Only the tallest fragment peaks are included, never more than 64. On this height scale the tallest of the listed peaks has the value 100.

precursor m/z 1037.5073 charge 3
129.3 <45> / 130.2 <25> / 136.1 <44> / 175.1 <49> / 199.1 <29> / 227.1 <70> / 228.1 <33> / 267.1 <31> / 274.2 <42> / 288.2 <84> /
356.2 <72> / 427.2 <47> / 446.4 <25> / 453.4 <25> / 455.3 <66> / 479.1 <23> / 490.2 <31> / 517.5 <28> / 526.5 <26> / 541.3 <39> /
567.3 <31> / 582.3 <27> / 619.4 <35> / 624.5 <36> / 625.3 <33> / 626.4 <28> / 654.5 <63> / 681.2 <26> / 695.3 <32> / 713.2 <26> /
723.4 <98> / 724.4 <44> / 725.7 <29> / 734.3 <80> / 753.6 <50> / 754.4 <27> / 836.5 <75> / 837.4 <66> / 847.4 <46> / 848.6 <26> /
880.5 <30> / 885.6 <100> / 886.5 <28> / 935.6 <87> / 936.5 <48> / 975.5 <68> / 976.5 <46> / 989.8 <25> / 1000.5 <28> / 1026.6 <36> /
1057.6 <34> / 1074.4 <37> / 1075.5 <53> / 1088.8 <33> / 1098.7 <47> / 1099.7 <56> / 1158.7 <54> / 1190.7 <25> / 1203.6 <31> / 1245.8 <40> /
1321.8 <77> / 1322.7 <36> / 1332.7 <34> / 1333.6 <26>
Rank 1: VHTSAAGVLVYPEPEEVEEVQIDESDLR (prob. 99%)
Monoisotopic mass: 3109.5092 Da | Matched intensity: 41% | Backbone bonds with an ion: 16 of 27 | Source protein: Peptide chain release factor 1 (prfA, A0R214) | Taxon: Mycolicibacterium smegmatis | Precursor neutral mass: 3109.500 Da | Residues the ladder does not order: V1-A6, P12-V17, S25-D26
Peak assignments: 175.1 is y1 | 288.2 is y2 | 490.2 is y4 | 619.4 is y5 | 734.3 is y6 | 847.4 is y7 | 975.5 is y8 | 1074.4 is y9 | 1203.6 is y10 | 1332.7 is y11 | 1088.8 is y18++ | 567.3 is b6 | 624.5 is b7 | 723.4 is b8 | 836.5 is b9 | 935.6 is b10 | 1098.7 is b11 | 136.1 is immonium Y | 724.4 is b8 13C | 848.6 is y7 13C | 936.5 is b10 13C | 976.5 is y8 13C | 1333.6 is y11 13C

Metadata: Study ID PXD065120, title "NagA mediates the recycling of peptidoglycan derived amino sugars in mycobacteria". Source organism: Mycolicibacterium smegmatis. Sample details: material: whole cells; medium: Middlebrook 7H9; time: mid-exponential phase (OD600 0.8); genotype: wild type. The proteins were cleaved with trypsin. MS/MS acquired on Orbitrap Fusion. The fragment scans are low resolution (about ±0.5 m/z).